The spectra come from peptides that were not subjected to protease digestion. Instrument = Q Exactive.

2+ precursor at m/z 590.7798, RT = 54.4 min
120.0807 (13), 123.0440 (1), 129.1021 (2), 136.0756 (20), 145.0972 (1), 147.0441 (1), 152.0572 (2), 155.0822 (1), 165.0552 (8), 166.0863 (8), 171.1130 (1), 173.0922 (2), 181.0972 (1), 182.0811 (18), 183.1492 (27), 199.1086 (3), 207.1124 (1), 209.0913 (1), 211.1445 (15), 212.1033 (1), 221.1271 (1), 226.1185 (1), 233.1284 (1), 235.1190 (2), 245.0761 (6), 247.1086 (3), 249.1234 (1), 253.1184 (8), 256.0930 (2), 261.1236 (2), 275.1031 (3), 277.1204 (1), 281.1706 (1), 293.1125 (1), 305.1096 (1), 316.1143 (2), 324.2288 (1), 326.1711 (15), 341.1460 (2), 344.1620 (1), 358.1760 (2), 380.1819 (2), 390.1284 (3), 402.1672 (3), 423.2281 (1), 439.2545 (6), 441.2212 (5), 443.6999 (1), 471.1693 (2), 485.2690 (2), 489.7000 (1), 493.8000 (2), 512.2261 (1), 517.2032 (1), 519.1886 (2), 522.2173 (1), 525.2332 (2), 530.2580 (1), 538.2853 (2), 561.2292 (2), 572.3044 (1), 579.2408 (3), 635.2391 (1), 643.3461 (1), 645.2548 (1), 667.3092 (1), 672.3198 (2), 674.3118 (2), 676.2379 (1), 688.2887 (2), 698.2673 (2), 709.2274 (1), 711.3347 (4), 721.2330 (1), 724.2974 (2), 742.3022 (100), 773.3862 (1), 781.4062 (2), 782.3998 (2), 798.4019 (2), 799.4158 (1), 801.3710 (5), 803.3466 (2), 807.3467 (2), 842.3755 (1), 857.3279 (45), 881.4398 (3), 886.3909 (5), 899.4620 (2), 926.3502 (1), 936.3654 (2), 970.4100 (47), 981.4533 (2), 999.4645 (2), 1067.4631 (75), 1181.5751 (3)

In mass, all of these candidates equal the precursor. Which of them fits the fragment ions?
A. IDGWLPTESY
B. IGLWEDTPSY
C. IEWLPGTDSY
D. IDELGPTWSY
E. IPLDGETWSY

E, which is IPLDGETWSY.

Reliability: probable, 90%
Annotated peaks: y6 742.30 | y9 1067.46 | y8 970.41 | y7 857.33 | a2 183.15 | imm(Y) 136.08 | y1 182.08 | int. PLD 326.17 | b2 211.14 | b4 439.25 | b9-H2O 981.45 | y6-H2O 724.30 | b9 999.46 | b3 324.23